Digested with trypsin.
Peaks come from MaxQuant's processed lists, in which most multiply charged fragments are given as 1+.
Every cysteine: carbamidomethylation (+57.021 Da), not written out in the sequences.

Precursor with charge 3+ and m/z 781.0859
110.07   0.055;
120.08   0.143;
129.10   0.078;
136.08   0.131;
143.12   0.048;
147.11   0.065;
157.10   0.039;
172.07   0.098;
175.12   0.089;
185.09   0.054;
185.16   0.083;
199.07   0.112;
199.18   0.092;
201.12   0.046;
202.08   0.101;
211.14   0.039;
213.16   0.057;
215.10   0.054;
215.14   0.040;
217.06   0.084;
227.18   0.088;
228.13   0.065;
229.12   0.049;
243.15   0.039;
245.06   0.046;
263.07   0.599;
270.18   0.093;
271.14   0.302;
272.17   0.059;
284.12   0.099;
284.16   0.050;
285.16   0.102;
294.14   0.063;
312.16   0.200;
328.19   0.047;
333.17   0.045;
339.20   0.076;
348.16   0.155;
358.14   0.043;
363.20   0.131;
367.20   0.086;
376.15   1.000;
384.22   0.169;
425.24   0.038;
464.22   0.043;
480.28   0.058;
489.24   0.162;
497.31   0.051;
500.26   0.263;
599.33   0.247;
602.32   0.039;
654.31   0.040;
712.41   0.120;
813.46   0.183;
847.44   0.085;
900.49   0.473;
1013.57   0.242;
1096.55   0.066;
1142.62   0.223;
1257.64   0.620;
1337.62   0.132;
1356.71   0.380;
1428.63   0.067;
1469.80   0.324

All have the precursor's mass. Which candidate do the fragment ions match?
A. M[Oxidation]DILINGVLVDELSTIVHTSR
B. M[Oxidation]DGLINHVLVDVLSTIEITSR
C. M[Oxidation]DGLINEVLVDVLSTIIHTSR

Answer A: M[Oxidation]DILINGVLVDELSTIVHTSR.

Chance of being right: 99%
Fragment annotation: 110.07 [imm(H)] | 129.10 [int GV-CO] | 157.10 [int GV] | 172.07 [int NG] | 175.12 [y1] | 185.16 [int VL-CO] | 199.07 [b2-CH4SO] | 199.18 [int IL-CO] | 201.12 [int LS] | 213.16 [int VL] | 215.10 [int VD] | 215.14 [int TI] | 227.18 [int IL] | 228.13 [int IN] | 229.12 [int DI] | 263.07 [b2] | 270.18 [int GVL] | 271.14 [int NGV] | 285.16 [int ING] | 312.16 [b3-CH4SO] | 328.19 [int LVD] | 348.16 [a3] | 358.14 [b3-H2O] | 363.20 [y3] | 376.15 [b3] | 384.22 [int INGV] | 425.24 [b4-CH4SO] | 489.24 [b4] | 500.26 [y4] | 599.33 [y5] | 602.32 [b5] | 712.41 [y6] | 813.46 [y7] | 900.49 [y8] | 1013.57 [y9] | 1142.62 [y10] | 1257.64 [y11] | 1356.71 [y12] | 1469.80 [y13]